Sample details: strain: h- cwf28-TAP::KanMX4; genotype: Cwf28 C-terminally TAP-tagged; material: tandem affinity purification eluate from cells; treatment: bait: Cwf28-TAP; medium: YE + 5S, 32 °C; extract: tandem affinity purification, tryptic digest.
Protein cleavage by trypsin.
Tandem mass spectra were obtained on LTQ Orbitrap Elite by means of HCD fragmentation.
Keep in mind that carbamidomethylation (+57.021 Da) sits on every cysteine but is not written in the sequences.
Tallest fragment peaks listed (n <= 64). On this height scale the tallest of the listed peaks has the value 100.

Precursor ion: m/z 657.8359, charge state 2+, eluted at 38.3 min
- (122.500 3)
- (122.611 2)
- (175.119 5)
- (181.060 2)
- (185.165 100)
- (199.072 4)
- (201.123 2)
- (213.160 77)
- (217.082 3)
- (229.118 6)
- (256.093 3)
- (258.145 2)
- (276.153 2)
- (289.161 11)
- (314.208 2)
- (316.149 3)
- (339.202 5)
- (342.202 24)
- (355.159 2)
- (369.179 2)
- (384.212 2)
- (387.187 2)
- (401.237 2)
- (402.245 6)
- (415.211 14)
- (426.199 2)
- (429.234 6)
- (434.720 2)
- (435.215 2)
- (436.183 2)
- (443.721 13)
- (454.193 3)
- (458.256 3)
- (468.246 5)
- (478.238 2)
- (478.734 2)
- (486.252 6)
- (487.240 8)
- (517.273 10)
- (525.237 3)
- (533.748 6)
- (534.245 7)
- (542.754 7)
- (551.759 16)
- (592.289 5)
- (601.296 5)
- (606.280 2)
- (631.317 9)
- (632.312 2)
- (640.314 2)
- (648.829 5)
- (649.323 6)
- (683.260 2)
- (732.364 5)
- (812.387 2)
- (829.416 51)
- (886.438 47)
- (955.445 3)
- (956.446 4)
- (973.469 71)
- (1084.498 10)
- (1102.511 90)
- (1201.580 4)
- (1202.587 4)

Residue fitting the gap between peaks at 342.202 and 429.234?
The spacing comes out at 87.032. That corresponds to serine (S), residue mass 87.032.

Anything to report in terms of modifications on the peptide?
Modifications to report: none.

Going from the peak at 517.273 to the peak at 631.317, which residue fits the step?
That is a gap of 114.044, so it matches asparagine (N) (residue mass 114.043).

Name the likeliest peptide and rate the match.
LVESGPTNDINR
P(correct): 99%

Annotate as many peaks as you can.
  175.12 y1
  289.16 y2
  402.25 y3
  517.27 y4
  631.32 y5
  732.36 y6
  829.42 y7
  415.21 y7++
  886.44 y8
  443.72 y8++
  973.47 y9
  487.24 y9++
  1102.51 y10
  551.76 y10++
  1201.58 y11
  601.30 y11++
  213.16 b2
  342.20 b3
  429.23 b4
  486.25 b5
  812.39 y7-NH3
  434.72 y8-H2O++
  956.45 y9-NH3
  478.24 y9-H2O++
  1084.50 y10-H2O
  542.75 y10-H2O++
  592.29 y11-H2O++
  468.25 b5-H2O
  185.17 a2
  314.21 a3
  401.24 a4
  648.83 precursor-H2O++
  649.32 precursor-NH3++
  199.07 int ES-H2O
  201.12 int VE-CO
  217.08 int ES
  229.12 int VE
  316.15 int VES
  1202.59 y11 isotope